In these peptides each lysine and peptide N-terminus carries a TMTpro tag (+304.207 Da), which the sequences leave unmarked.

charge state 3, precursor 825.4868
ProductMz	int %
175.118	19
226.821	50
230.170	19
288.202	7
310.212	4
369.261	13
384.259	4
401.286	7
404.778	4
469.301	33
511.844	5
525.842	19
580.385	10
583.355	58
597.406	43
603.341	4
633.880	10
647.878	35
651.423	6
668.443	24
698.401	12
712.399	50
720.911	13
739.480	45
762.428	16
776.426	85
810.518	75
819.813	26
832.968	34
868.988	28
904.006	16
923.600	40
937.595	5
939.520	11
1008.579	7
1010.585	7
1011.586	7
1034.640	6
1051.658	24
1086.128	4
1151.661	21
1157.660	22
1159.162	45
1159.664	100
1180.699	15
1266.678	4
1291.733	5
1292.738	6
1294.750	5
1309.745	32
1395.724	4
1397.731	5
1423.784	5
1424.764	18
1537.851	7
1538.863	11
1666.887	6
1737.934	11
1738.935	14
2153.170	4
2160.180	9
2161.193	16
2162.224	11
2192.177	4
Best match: KAEIDEEQLAAAPVIIR
How sure: 99%
Formula: C98[13C]14H190N24[15N]4O33
Theoretical neutral mass: 2473.4401 Da
Matched intensity: 66%
Bond coverage: 15 of 16
Order not fixed by the main ion series: P13-V14
Peak annotations: 175.118: y1, 288.202: y2, 310.212: int PVI, 369.261: b1^2, 384.259: y3-NH3, 401.286: y3, 404.778: b2^2, 469.301: b3^2, 525.842: b4^2, 580.385: y5-NH3, 583.355: b5^2, 597.406: y5, 647.878: b6^2, 651.423: y6-NH3, 668.443: y6, 712.399: b7^2, 739.480: y7, 776.426: b8^2, 810.518: y8, 819.813: parent-NH3^3, 832.968: b9^2, 904.006: b11^2, 923.600: y9, 937.595: b3, 939.520: b12^2, 1034.640: y10-NH3, 1051.658: y10, 1180.699: y11, 1291.733: y12-H2O, 1292.738: y12-H2O M+1, 1294.750: b6, 1309.745: y12, 1423.784: b7, 1424.764: y13, 1537.851: y14, 1538.863: y14 M+1, 1666.887: y15, 1737.934: y16, 1738.935: y16 M+1

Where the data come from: enzyme=trypsin. For these measurements the instrument was Orbitrap Fusion Lumos.